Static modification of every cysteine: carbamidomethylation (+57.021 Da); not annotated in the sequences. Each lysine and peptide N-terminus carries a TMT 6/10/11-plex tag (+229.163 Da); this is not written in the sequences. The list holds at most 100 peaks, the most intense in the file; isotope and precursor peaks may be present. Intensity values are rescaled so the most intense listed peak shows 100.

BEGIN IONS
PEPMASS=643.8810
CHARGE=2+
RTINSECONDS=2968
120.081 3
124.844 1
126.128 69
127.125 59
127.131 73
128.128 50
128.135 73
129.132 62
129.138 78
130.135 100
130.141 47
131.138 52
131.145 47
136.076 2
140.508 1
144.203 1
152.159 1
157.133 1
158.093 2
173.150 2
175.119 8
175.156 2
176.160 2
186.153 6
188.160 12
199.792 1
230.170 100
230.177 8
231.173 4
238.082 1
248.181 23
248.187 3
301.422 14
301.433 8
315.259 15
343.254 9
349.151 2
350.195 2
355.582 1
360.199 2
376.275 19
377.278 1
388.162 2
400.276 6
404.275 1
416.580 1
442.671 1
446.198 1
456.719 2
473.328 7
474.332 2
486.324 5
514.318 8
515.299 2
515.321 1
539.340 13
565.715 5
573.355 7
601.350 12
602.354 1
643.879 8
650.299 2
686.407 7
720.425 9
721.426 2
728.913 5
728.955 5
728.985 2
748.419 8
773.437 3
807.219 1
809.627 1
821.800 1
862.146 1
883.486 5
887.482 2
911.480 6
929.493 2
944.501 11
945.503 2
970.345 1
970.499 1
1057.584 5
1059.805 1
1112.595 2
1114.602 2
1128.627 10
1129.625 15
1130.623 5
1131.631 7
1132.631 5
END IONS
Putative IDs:
1) LGNSFYK (confidence 0.99)
Modifications: only the fixed ones
Molecular formula: C55[13C]8H97N11[15N]2O15
Calculated mass: 1285.7436 Da
Precursor mass error: +3.0 ppm
Bond coverage: 6 of 6
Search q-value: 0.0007
Source protein: UBX domain-containing protein 2B (Ubxn2b, Q0KL01)
Protein's organism: Mus musculus
Measured neutral mass: 1285.747 Da
Annotated peaks:
120.08  imm(F)
126.13  tag reporter
127.13  tag reporter
127.13  tag reporter
128.13  tag reporter
128.14  tag reporter
129.13  tag reporter
129.14  tag reporter
130.14  tag reporter
130.14  tag reporter
131.14  tag reporter
131.15  tag reporter
136.08  imm(Y)
230.17  intact tag
231.17  intact tag isotope
315.26  a1
343.25  b1
349.15  internal-NSF
376.28  y1
377.28  y1 isotope
400.28  b2
486.32  a3
514.32  b3
515.32  b3 isotope
539.34  y2
573.36  a4
601.35  b4
602.35  b4 isotope
643.88  p^2
686.41  y3
720.43  a5
721.43  a5 isotope
748.42  b5
773.44  y4
883.49  a6
887.48  y5
911.48  b6
944.50  y6
945.50  y6 isotope

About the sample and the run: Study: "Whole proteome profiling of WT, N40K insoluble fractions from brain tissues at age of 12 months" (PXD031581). Taxonomy: Mus musculus. The sample: run type: fraction series; material: hippocampus; time: 12 months of age; extract: RIPA-insoluble fraction (8 M urea, 2% SDS); tmt mix: wild type and N40K transgenic; fraction: 30. Digestion enzyme: trypsin. Note that the data were acquired on Q Exactive HF with HCD fragmentation.